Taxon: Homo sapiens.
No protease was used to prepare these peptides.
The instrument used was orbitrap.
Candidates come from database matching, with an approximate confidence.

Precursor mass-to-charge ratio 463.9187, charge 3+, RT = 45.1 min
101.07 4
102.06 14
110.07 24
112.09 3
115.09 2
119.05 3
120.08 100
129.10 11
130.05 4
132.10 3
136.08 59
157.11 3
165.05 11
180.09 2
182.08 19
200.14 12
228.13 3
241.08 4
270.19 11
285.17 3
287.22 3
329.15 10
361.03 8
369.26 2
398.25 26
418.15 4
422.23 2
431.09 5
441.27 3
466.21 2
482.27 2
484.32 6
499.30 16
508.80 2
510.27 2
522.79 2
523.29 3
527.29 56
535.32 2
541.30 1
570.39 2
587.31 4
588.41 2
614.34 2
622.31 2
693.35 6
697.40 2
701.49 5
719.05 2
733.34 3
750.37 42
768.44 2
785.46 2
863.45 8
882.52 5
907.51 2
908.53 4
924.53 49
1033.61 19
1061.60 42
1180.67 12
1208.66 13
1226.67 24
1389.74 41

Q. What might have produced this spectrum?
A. RLQELGARHFY
ID confidence: high, 99%

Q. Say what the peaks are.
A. immonium F = 120.08 | immonium Y = 136.08 | b4 = 527.29 | b8 = 924.53 | b9 = 1061.60 | y6 = 750.37 | precursor = 1389.74 | b3 = 398.25 | immonium H = 110.07 | y1 = 182.08 | a9 = 1033.61 | a4 = 499.30 | immonium E = 102.06 | b10 = 1208.66 | a10 = 1180.67 | b2 = 270.19 | y2 = 329.15 | y7 = 863.45 | y5 = 693.35 | immonium Q = 101.07 | immonium R-NH3 = 112.09 | int GAR = 285.17 | y6-NH3 = 733.34 | b7 = 768.44 | y3 = 466.21 | b9-NH3^2 = 522.79 | b4-NH3 = 510.27 | int GARH = 422.23 | b6 = 697.40 | y4 = 622.31 | b8-NH3 = 907.51

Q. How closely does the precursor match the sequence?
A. The calculated m/z is 463.9177, so the error is +2.1 ppm.